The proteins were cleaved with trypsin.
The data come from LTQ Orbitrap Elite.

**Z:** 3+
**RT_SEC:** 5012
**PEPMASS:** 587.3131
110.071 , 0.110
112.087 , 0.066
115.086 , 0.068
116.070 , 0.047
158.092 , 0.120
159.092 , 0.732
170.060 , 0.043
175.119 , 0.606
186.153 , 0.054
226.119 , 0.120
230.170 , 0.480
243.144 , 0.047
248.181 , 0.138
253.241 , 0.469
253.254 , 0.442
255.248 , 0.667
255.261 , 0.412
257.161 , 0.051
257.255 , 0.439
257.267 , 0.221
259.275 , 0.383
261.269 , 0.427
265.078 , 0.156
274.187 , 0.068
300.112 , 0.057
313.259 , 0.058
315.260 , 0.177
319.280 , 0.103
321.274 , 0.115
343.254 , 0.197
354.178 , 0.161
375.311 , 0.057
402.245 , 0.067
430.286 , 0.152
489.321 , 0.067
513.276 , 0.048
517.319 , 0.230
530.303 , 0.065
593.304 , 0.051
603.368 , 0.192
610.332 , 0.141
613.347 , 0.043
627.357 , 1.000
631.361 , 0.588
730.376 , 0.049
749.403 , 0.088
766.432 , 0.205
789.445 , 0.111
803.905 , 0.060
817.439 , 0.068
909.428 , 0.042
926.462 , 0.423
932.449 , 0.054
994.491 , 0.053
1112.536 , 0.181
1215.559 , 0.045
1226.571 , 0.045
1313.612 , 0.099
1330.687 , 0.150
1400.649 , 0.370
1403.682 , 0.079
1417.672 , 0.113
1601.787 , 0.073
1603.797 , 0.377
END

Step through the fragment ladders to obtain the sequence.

The precursor has m/z 587.3131 and charge 3+, which gives a neutral mass of 1758.917 Da.

Reading from the C-terminal end, the y series starts at water plus a proton (19.018):
y1 175.119: +156.101 = R
y2 274.187: +99.068 = V
y3 402.245: +128.058 = Q
y4 530.303: +128.058 = Q
y5 627.357: +97.054 = P
y? 1417.672: +790.315 = an unassigned stretch
From the final y ion to the full peptide (MH+): 342.25 = L/I with the terminal +229.16

b ladder (N-terminus first), start = proton (1.007):
b1 343.254: +342.247 = L/I with the terminal +229.16
b2 430.286: +87.032 = S
b3 517.319: +87.033 = S
b4 631.361: +114.042 = N
b5 817.439: +186.078 = W

The complement of y 627.357 lies 316.14 from b 817.439: a mass that would fit C(+57.02) + R

So far the sequence reads (+229.16)-LSSNW[316.14]PQQVR, with masses in place of the unread parts. L is written for L/I.

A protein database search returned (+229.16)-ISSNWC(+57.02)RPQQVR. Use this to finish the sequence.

316.14: C(+57.02)R, 316.132 by calculation
The peptide's calculated mass is 1758.915 Da.

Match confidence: 0.90
Annotated peaks: {"imm(R-NH3)": 112.087, "y1-NH3": 158.092, "imm(W)": 159.092, "y1": 175.119, "PQ internal": 226.119, "intact tag": 230.170, "y2-NH3": 257.161, "y2": 274.187, "a1": 315.260, "b1": 343.254, "PQQ internal": 354.178, "y3": 402.245, "b2": 430.286, "a3": 489.321, "y4-NH3": 513.276, "b3": 517.319, "y4": 530.303, "a4": 603.368, "y5-NH3": 610.332, "b4-H2O": 613.347, "y5": 627.357, "b4": 631.361, "y6-NH3": 766.432, "a5": 789.445, "b5": 817.439, "y7-NH3": 926.462, "y8-NH3": 1112.536, "y10-NH3": 1313.612, "y11-NH3": 1400.649, "y11": 1417.672}